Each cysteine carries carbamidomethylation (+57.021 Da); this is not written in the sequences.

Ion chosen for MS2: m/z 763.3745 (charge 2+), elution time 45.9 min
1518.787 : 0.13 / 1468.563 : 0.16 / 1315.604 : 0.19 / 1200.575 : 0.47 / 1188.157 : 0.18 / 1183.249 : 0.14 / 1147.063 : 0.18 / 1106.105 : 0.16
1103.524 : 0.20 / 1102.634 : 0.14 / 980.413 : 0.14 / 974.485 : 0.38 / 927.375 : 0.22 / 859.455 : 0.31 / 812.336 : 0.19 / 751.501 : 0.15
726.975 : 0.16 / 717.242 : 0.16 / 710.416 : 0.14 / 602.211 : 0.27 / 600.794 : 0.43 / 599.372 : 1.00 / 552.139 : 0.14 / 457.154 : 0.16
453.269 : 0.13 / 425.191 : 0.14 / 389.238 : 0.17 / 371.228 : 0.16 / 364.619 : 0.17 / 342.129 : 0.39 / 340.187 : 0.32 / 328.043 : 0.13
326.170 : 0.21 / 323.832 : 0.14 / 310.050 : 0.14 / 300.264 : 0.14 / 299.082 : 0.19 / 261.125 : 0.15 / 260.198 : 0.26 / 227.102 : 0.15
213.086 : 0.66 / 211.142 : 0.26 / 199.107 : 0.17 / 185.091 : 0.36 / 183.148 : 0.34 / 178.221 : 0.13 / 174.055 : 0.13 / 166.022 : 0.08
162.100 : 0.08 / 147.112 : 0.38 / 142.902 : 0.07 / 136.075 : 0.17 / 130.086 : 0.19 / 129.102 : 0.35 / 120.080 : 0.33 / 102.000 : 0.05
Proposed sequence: IPDPEDMEPLELK
Confidence: 99%
Could also be: none in contention
Chemical formula: C67H108N14O24S
Bonds covered: 9 of 12
Neutral mass: 1524.734 Da
Fragment annotation: 129.10 -> y1-H2O, 130.09 -> y1-NH3, 147.11 -> y1, 183.15 -> a2, 185.09 -> PD-CO internal, 199.11 -> PE-CO internal, 211.14 -> b2, 213.09 -> PD internal, 227.10 -> PE internal, 260.20 -> y2, 326.17 -> b3, 340.19 -> EPL internal, 342.13 -> DPE internal, 371.23 -> y3-H2O, 389.24 -> y3, 453.27 -> PLEL internal, 457.15 -> DPED internal, 599.37 -> y5, 600.79 -> y10(2+), 602.21 -> PEDME internal, 859.46 -> y7, 927.38 -> b8, 974.49 -> y8, 1103.52 -> y9, 1200.58 -> y10, 1315.60 -> y11

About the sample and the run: Recorded for this sample: run type: standard. Acquired with HCD fragmentation. Source: synthetic peptides.